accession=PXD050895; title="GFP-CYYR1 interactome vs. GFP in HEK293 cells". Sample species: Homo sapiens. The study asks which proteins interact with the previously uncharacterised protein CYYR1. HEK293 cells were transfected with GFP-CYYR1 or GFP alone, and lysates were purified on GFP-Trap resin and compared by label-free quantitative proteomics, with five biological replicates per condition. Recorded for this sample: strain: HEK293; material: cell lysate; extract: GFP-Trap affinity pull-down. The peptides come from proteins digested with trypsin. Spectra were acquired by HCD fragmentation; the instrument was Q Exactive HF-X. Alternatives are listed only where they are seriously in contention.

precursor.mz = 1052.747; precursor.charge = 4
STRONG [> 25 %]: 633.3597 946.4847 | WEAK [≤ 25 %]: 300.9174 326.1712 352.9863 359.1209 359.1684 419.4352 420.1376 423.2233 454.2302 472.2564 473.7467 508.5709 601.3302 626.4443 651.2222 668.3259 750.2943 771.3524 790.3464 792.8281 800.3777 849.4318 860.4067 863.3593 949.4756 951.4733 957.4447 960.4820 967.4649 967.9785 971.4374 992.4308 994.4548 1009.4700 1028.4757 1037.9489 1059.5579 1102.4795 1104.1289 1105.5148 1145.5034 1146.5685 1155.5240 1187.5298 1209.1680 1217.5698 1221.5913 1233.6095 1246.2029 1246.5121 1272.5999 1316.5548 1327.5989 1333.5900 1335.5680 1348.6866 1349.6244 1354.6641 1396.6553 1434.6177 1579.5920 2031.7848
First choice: AGDDYEVLELDDVPKENSSGSSPLDQVDSSLPSEPIFEK
Estimated confidence: highly likely
Monoisotopic mass: 4206.9492 Da; Explained intensity: 50%; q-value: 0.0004; Source protein: E3 ubiquitin-protein ligase Praja-2 (PJA2, O43164); Location: 59-97; Order not fixed by the main ion series: A1-D4, Y5-E6, L8-E9, P14-V27, D28-S30, S33-E34, P35-I36, F37-K39
Ion assignments:
int PLD	326.1712
b(4)	359.1209
y(3)	423.2233
int PLDQ	454.2302
y(8)^2	473.7467
y(5)	633.3597
b(6)	651.2222
int PLDQVD	668.3259
b(7)	750.2943
y(7)	849.4318
y(8)	946.4847
b(9)	992.4308
y(9)	1059.5579
b(21)-NH3^2	1102.4795
b(10)	1105.5148
b(22)-H2O^2	1145.5034
b(12)	1335.5680
y(12)	1348.6866
b(13)	1434.6177